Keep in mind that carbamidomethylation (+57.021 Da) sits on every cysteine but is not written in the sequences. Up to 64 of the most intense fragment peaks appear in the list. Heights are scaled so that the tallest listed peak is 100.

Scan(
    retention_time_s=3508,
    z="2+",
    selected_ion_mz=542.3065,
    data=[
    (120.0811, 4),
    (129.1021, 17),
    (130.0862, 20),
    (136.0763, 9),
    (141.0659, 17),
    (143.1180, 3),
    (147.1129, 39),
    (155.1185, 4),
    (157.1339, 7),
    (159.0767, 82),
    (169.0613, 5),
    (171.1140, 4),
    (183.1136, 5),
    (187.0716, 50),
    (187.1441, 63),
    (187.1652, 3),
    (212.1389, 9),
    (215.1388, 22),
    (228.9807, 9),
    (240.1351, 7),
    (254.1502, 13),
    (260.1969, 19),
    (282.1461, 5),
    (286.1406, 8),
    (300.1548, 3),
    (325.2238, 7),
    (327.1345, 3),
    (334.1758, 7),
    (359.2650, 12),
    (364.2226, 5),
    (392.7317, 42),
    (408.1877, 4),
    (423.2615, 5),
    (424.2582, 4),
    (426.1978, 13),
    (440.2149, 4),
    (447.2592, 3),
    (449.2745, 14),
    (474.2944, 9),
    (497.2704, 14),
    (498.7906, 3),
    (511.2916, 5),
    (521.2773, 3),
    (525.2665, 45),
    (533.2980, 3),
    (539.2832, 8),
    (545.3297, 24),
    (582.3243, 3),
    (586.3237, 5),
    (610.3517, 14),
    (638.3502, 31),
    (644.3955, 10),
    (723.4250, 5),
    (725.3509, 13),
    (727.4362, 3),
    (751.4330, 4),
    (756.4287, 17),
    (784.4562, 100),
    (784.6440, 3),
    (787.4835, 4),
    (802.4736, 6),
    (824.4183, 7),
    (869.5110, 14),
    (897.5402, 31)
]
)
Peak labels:
| m/z | ion |
|---|---|
| 147.1129 | y1 +K |
| 260.1969 | y2 +I |
| 359.2650 | y3 +V |
| 474.2944 | y4 +D |
| 545.3297 | y5 +A |
| 644.3955 | y6 +V |
| 727.4362 | y7 +T[-18.0106] |
| 364.2226 | y7++ |
| 784.4562 | y8 +G |
| 392.7317 | y8++ |
| 897.5402 | y9 +L |
| 449.2745 | y9++ |
| 187.0716 | b2 +DA |
| 300.1548 | b3 +L |
| 440.2149 | b5 +GT[-18.0106] |
| 539.2832 | b6 +V |
| 725.3509 | b8 +AD |
| 824.4183 | b9 +V |
| 129.1021 | y1-H2O |
| 130.0862 | y1-NH3 |
| 169.0613 | b2-H2O |
| 282.1461 | b3-H2O |
| 521.2773 | b6-H2O |
| 159.0767 | a2 |
| 511.2916 | a6 |
| 533.2980 | precursor-H2O++ |
| 141.0659 | int GT[-18.0106] |
| 143.1180 | int LG-CO |
| 155.1185 | int T[-18.0106]V-CO |
| 171.1140 | int LG |
| 183.1136 | int T[-18.0106]V |
| 240.1351 | int GT[-18.0106]V |
| 254.1502 | int LGT[-18.0106] |
| 286.1406 | int VAD |
Match: DALGT[-18.0106]VADVIK (prob. 0.90)
Modifications: dehydration on T5; Formula: C48H82N12O16; Theoretical neutral mass: 1082.5972 Da; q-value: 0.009; Measured neutral mass: 1082.598 Da; Stretches of unproven order: D1-A2

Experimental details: The sample: organism: Metallosphaera javensis; material: whole cells; treatment: none (host monoculture). The proteins were cleaved with trypsin. The instrument in this experiment was Orbitrap Exploris 480; ions were fragmented by HCD.